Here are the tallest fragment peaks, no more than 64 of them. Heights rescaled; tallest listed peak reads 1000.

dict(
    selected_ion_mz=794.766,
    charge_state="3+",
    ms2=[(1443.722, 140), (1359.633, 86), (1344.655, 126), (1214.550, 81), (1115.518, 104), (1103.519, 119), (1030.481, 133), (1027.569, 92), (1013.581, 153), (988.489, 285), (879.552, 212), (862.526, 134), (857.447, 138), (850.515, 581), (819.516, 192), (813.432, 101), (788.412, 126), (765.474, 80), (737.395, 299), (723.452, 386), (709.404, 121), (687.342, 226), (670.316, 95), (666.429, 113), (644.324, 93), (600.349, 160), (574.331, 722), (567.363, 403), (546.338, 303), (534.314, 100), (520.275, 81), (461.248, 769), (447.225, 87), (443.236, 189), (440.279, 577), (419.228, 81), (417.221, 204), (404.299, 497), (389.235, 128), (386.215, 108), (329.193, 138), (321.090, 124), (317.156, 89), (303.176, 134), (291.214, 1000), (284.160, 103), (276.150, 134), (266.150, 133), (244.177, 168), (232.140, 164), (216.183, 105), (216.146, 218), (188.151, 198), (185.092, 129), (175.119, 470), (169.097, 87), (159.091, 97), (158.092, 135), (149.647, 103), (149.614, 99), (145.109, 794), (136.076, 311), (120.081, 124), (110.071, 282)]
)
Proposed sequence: (itraq4)-MIMATNRPDTLDPALLRPGR
Match confidence: 0.90
Molecular formula: C99[13C]3H176N31[15N]O29S2 | Explained intensity: 22% | Cleavages seen: 7 of 19 | Protein: 26S proteasome regulatory subunit 10B (Psmc6, P62334) | Protein positions: 275-294 | Protein's organism: Mus musculus | Order not fixed by the main ion series: A4-D12, P13-R17
What each peak is:
| m/z | ion |
|---|---|
| 145.11 | cleaved tag |
| 158.09 | y1-17 |
| 175.12 | y1 |
| 232.14 | y2 |
| 276.15 | b1 |
| 329.19 | y3 |
| 389.24 | b2 |
| 440.28 | y8^2+ |
| 520.28 | b3 |
| 765.47 | y7-17 |
| 862.53 | y8-17 |
| 879.55 | y8 |

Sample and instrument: Source species: Mus musculus. Recorded for this sample: material: sperm; itraq mix: Cmtm4 knockout and wild type. Proteolysis: trypsin. Spectrometer: Q Exactive.